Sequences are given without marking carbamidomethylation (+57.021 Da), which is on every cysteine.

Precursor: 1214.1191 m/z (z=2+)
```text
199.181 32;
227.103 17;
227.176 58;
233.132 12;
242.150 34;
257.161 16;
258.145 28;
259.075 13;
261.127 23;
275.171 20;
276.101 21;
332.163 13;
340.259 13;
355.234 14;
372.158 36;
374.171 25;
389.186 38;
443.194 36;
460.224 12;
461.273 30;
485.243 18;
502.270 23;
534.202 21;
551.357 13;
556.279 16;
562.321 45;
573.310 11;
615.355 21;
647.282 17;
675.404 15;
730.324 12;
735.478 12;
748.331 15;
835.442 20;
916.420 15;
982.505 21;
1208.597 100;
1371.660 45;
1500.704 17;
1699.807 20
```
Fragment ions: 275.171 -> y2 +QK, 461.273 -> y4 +SV, 562.321 -> y5 +T, 675.404 -> y6 +I, 835.442 -> y7 +C, 982.505 -> y8 +F, 1208.597 -> y10 +PE, 1371.660 -> y11 +Y, 1500.704 -> y12 +E, 1699.807 -> y14 +AQ, 227.176 -> b2 +LL, 340.259 -> b3 +L, 615.355 -> b5 +QM[Oxidation], 257.161 -> y2-H2O, 258.145 -> y2-NH3, 551.357 -> b5-CH4SO, 735.478 -> b7-CH4SO, 199.181 -> a2, 227.103 -> internal PE, 233.132 -> internal M[Oxidation]L-CO, 242.150 -> internal LQ, 261.127 -> internal M[Oxidation]L, 276.101 -> internal QM[Oxidation], 332.163 -> internal M[Oxidation]LA, 355.234 -> internal LLQ, 374.171 -> internal PEF, 389.186 -> internal LQM[Oxidation], 460.224 -> internal QM[Oxidation]LA, 502.270 -> internal LLQM[Oxidation], 534.202 -> internal PEFC, 647.282 -> internal PEFCI, 748.331 -> internal PEFCIT
Proposed peptides: {"LLLQM[Oxidation]LAQEYPEFCITSVQK": "firm"}
Formula: C109H175N25O33S2; Precursor error: +0.4 ppm; Backbone bonds with an ion: 13 of 19; Observed mass: 2426.224 Da; Order taken from the database: Q4-M5, A7-Q8, P11-E12, S17-V18, Q19-K20

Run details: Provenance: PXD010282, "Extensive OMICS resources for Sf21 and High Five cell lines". Species listed for the study: Spodoptera frugiperda and Trichoplusia ni. Recorded for this sample: strain: Sf21; material: cells; extract: tryptic peptides, high pH reversed-phase prefractionated; method: MaxQuant Andromeda peak list, HCD FTMS. Proteolysis: trypsin. Charge deconvolution was applied to those fragments whose charge was readable.